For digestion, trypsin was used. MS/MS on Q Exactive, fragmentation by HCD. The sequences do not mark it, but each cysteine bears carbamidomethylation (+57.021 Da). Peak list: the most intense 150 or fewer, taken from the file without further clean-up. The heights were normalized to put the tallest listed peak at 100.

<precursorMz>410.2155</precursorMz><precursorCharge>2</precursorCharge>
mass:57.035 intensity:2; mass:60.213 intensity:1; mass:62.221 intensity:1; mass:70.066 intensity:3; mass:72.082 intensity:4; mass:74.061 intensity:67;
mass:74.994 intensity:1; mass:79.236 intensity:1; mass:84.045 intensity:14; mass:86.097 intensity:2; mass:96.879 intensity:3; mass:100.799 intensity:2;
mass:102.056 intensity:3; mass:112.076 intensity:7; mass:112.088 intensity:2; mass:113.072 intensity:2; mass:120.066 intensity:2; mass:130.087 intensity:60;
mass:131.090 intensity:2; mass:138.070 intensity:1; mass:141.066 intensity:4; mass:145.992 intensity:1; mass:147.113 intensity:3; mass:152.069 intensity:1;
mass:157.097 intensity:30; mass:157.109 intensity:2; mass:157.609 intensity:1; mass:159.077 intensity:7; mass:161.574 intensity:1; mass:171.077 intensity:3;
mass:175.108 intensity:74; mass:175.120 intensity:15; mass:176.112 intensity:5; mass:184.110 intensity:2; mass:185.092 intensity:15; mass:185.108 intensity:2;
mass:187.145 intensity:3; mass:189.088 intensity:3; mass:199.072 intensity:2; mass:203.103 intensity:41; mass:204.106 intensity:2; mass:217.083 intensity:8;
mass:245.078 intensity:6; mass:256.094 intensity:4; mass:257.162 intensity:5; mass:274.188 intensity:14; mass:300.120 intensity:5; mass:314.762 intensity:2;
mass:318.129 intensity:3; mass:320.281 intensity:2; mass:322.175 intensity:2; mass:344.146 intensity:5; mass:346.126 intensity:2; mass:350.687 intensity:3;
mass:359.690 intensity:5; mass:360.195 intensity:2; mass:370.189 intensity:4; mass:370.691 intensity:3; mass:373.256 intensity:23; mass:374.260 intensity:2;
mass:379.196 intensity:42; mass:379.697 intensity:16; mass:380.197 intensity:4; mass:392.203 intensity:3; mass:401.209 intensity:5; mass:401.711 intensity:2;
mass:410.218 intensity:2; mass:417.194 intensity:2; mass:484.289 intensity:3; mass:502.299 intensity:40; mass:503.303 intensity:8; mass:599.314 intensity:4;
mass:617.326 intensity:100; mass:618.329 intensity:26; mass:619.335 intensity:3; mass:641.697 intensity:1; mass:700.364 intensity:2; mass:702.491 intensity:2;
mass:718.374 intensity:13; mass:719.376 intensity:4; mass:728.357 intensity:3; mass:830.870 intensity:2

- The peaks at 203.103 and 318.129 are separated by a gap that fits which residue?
  The observed gap, 115.026, agrees with the residue mass of aspartate (D), 115.027.

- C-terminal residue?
  Arginine, i.e. R.

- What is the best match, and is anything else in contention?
  TTDEVVR, 0.99

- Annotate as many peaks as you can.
  y1 175.120, y2 274.188, y3 373.256, y4 502.299, y5 617.326, y6 718.374, y6++ 359.690, b2 203.103, b3 318.129, y1-H2O 157.109, y2-NH3 257.162, y4-H2O 484.289, y5-H2O 599.314, y6-H2O 700.364, y6-H2O++ 350.687, b2-H2O 185.092, b3-H2O 300.120, a1 74.061, a2 175.108, prec-H2O++ 401.209, internal TD-CO 189.088, internal TD-H2O 199.072, internal TD 217.083, internal DE 245.078, internal DEV 344.146, internal TDE 346.126, imm. V 72.082, imm. E-H2O 84.045, imm. E 102.056, imm. R-NH3 112.088, a2 iso1 176.112, b2 iso1 204.106, y6++ iso1 360.195, y3 iso1 374.260, prec-H2O++ iso1 401.711, y4 iso1 503.303, y5 iso1 618.329, y5 iso2 619.335, y6 iso1 719.376

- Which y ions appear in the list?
  y1, y2, y3, y4, y5 and y6.